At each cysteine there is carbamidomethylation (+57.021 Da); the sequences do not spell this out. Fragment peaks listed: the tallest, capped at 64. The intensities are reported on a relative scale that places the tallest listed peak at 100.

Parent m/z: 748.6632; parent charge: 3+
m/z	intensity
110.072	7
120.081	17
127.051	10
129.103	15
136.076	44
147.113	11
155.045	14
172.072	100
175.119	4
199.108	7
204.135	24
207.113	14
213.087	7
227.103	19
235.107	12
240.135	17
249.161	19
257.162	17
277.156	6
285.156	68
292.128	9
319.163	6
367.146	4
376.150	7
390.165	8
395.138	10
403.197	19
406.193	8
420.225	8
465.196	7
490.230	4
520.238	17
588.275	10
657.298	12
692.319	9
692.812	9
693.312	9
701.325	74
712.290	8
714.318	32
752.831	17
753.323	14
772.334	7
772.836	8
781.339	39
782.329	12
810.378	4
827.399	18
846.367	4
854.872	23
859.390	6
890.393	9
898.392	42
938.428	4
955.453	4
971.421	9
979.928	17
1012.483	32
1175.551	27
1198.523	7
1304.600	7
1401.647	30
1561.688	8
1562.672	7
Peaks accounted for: imm H 110.072 | imm F 120.081 | y1-H2O 129.103 | imm Y 136.076 | y1 147.113 | PE-CO internal 199.108 | y2 204.135 | SF-CO internal 207.113 | PE internal 227.103 | SF internal 235.107 | LY-CO internal 249.161 | LY internal 277.156 | SFG internal 292.128 | y3 319.163 | PEY internal 390.165 | y4 406.193 | y5 520.238 | y11++ 588.275 | y6 657.298 | y13-H2O++ 692.319 | y13-NH3++ 692.812 | y13-NH3++ iso1 693.312 | y13++ 701.325 | y7 714.318 | y14-H2O++ 772.334 | y14-NH3++ 772.836 | y14++ 781.339 | y8-NH3 810.378 | y8 827.399 | y9-NH3 938.428 | y9 955.453 | y10 1012.483 | y11 1175.551 | y12 1304.600 | y13 1401.647 | y14 1561.688
Candidates:
1. NLYSFGCPEYGQLGHNSDGK isolated at M+1, fairly confident
Calculated mass: 2241.9749 Da | Cleavages seen: 14 of 19 | Protein: Protein RCC2 (RCC2, Q9P258) | Residues: 274-293 | Taxon: Homo sapiens | Order not fixed by the main ion series: N1-G6

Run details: Sample source (organism): Homo sapiens. MS2 fragmentation method: HCD.